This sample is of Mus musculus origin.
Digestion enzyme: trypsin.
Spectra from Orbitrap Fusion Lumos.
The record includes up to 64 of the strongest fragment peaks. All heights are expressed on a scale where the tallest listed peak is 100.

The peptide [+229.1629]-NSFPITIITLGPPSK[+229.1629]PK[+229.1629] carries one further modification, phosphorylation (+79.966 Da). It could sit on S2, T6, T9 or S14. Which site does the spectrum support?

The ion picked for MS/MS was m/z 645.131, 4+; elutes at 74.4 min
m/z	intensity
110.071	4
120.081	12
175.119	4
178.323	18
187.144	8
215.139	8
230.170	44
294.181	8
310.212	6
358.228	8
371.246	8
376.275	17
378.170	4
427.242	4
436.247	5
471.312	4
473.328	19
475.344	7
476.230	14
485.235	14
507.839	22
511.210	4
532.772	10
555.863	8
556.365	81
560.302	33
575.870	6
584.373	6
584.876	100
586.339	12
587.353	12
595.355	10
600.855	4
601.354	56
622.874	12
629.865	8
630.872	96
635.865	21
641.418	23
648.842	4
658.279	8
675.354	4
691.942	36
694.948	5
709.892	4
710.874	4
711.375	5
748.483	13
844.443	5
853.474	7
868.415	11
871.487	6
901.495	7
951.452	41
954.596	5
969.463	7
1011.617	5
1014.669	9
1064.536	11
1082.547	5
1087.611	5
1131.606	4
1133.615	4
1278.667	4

The peptide is [+229.1629]-NS[+79.9663]FPITIITLGPPSK[+229.1629]PK[+229.1629], with the modification on S2. A fit to b2 at 511.210, b3 at 658.279 and b5 at 868.415 is obtained with S2 and not with T6. ion(s): y9(2+) at 691.942, y10(2+) at 748.483 and b5 at 868.415 | fits: S2 | does not fit: T9. Placement on S2 fits y6(2+) at 556.365, y7(2+) at 584.876 and y9(2+) at 691.942; placement on S14 does not.

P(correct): 0.99
Assignments:
- y7(2+), 584.876
- y6(2+), 556.365
- intact tag, 230.170
- b6-18, 951.452
- y9(2+), 691.942
- b3-98, 560.302
- y8(2+), 641.418
- y5(2+), 507.839
- y2, 473.328
- y1, 376.275
- y10(2+), 748.483
- imm F, 120.081
- b5, 868.415
- b7-18, 1064.536
- y5, 1014.669
- y6(3+), 371.246
- b3, 658.279
- int. IT-28, 187.144
- int. IT, 215.139
- b6, 969.463
- y7-18(2+), 575.870
- b6-98, 871.487
- b7, 1082.547
- b9-18, 1278.667
- b2, 511.210